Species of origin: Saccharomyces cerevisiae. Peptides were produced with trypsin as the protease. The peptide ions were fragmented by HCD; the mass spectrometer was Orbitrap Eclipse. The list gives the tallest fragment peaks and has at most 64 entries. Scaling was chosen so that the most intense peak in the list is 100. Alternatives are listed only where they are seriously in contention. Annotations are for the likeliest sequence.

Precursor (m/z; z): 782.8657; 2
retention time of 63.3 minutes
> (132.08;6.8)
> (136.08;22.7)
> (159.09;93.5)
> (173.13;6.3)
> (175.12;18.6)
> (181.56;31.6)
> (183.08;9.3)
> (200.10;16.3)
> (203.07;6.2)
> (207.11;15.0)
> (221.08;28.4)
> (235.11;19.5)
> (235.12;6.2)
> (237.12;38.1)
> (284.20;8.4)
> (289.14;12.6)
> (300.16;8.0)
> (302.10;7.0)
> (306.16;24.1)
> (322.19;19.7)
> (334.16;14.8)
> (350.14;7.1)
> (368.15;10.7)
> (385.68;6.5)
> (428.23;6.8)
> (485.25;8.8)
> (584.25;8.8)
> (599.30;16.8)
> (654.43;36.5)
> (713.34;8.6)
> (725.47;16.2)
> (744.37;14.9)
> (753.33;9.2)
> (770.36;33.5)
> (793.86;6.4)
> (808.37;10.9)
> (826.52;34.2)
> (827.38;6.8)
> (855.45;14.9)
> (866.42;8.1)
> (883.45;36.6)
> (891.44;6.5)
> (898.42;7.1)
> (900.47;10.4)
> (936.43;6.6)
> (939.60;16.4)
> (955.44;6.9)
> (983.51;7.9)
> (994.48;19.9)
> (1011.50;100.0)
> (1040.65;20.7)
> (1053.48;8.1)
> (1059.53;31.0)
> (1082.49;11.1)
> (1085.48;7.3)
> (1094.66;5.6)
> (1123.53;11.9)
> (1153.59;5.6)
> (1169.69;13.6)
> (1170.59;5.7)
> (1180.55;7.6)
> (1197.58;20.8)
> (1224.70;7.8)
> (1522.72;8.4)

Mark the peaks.
136.08  immonium Y
159.09  immonium W
203.07  y2-18
207.11  int. FS-28
221.08  y2
235.11  int. FS
306.16  int. WF-28
322.19  b3
334.16  int. WF
350.14  y3-18
368.15  y3
385.68  b7^2
428.23  int. LQW
485.25  b4
599.30  b5
713.34  b6
753.33  b7-17
770.36  b7
855.45  a8
866.42  b8-17
883.45  b8
983.51  a9
994.48  b9-17
1011.50  b9
1180.55  b10-17
1197.58  b10

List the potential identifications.
* IAHYNNGLQWFSD 0.99

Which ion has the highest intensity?
Ion: b9. m/z: 1011.50. Corresponds to the first 9 residues (IAHYNNGLQ), charge 1+.

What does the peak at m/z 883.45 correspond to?
m/z 883.45 is identified as b8, representing the first 8 residues (IAHYNNGL), charge 1+.

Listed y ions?
y2 and y3.